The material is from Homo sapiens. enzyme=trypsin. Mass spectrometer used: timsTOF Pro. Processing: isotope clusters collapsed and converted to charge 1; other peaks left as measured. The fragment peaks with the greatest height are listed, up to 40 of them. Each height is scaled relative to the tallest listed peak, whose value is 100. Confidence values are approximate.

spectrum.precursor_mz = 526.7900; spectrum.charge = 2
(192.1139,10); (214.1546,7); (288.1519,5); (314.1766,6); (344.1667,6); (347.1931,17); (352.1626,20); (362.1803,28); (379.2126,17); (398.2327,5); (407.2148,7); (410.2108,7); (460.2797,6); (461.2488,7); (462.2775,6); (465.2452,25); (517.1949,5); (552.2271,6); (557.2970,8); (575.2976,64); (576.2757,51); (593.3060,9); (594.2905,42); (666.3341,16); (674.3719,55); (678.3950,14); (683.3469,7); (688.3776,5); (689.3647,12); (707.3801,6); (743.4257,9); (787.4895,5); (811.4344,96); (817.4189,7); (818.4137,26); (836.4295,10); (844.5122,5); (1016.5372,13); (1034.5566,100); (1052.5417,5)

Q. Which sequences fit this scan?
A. QIHVDIEAK
Confidence: firm

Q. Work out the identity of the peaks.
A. 214.1546 [a2], 288.1519 [y5^2], 347.1931 [y3], 352.1626 [internal-HVD], 362.1803 [b3-17], 379.2126 [b3], 460.2797 [y4], 461.2488 [b4-17], 465.2452 [internal-IHVD], 557.2970 [y5-18], 575.2976 [y5], 576.2757 [b5-17], 593.3060 [b5], 674.3719 [y6], 688.3776 [b6-18], 689.3647 [b6-17], 811.4344 [y7], 817.4189 [b7-18], 818.4137 [b7-17]

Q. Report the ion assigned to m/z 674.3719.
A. The peak at m/z 674.3719 is assigned to y6, which represents the last 6 residues (VDIEAK), charge 1+.

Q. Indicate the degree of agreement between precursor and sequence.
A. The theoretical m/z is 526.7904, which gives an error of -0.7 ppm.

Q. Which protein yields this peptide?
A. Utrophin (UTRN, P46939), residues 681 to 689.

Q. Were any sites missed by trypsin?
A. Zero missed sites.